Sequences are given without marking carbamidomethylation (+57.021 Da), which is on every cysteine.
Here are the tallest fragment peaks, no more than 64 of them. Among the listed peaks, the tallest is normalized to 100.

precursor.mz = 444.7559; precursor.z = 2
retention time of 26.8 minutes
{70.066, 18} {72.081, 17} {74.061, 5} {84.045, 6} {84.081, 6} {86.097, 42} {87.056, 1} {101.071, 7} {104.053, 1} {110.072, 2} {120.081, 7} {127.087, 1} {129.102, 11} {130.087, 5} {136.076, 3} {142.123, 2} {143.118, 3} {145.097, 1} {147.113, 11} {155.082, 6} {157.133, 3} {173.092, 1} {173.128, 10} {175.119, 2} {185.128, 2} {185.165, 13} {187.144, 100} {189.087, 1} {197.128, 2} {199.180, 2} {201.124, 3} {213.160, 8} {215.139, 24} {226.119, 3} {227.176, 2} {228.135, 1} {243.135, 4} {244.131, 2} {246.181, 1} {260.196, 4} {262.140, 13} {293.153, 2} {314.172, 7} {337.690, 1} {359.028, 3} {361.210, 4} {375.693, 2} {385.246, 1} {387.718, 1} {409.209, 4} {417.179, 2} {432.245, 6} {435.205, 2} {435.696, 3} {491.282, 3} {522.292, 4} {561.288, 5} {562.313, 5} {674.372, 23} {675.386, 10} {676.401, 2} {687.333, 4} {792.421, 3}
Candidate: TILEAVDK
Est. probability: 99%
Mods: none
Theoretical neutral mass: 887.4964 Da
Precursor error: +1.0 ppm
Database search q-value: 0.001
Protein: GH18 domain-containing protein (PSYICH_LOCUS14918, A0A9P0D5I4)
Order not fixed by the main ion series: T1-I2
Identified fragments: 72.081: imm(V), 74.061: a1, 84.045: imm(E-H2O), 84.081: imm(K-NH3), 86.097: imm(L/I), 129.102: y1-H2O, 130.087: y1-NH3, 147.113: y1, 187.144: a2, 197.128: b2-H2O, 199.180: internal-IL-CO, 215.139: b2, 227.176: internal-IL, 243.135: internal-LE, 244.131: y2-H2O, 262.140: y2, 314.172: internal-LEA, 337.690: y6^2, 361.210: y3, 432.245: y4, 561.288: y5, 674.372: y6

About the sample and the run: Organism of origin: Psylliodes chrysocephalus. Experimental condition: material: whole body, adult females (pool of 4). Digestion enzyme: trypsin. Instrument = Q Exactive; fragmentation = HCD.